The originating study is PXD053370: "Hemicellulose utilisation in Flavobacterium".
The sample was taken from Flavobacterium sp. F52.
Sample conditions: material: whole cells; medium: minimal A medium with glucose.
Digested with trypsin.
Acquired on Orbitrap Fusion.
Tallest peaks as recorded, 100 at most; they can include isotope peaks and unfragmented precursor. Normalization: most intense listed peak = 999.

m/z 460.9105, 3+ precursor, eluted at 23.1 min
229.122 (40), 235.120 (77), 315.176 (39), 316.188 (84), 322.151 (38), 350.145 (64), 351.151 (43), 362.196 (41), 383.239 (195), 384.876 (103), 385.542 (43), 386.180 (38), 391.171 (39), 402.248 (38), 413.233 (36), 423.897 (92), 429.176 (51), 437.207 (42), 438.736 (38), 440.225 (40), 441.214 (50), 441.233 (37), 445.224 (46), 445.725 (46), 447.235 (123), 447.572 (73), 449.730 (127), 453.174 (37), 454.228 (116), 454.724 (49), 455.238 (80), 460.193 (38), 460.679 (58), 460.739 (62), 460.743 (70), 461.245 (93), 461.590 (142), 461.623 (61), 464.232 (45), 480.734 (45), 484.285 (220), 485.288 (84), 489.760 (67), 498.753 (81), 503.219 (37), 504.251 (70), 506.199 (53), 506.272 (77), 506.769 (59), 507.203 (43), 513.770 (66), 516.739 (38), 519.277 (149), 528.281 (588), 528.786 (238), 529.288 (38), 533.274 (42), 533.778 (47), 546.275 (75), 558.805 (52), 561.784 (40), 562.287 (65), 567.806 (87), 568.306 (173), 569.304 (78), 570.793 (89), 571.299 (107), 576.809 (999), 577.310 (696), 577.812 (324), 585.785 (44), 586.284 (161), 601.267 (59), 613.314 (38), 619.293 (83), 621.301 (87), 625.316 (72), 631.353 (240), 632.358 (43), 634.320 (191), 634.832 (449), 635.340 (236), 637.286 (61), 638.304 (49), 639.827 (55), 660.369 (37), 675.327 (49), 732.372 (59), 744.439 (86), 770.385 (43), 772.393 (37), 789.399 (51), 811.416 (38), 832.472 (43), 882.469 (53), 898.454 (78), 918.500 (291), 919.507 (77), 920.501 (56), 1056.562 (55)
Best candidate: LDPHSSIFTHVK (prob. 99%)
Formula: C63H97N17O18
Calculated monoisotopic mass: 1379.7197 Da
Intensity explained: 53%
Bond coverage: 8 of 11
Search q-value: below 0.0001
Neutral mass: 1379.710 Da
Identified fragments:
y3 383.239
y4 484.285
y5 631.353
y6 744.439
y8 918.500
y9 2+ 528.281
y10 2+ 576.809
y10 3+ 384.876
y11 2+ 634.320
b2 229.122
b6 637.286
y9-H2O 2+ 519.277
y10-H2O 2+ 567.806
y10-NH3 2+ 568.306
y11-H2O 2+ 625.316
b4-H2O 445.224
b7-H2O 732.372
b8-H2O 2+ 440.225
precursor-NH3 3+ 455.238
int. PH 235.120
int. PHS 322.151
int. DPH 350.145
int. FTH 386.180
y4 13C 485.288
y9 2+ 13C 528.786
y9 2+ 13C2 529.288
y10 2+ 13C 577.310
y10 2+ 13C2 577.812
y5 13C 632.358
y8 13C 919.507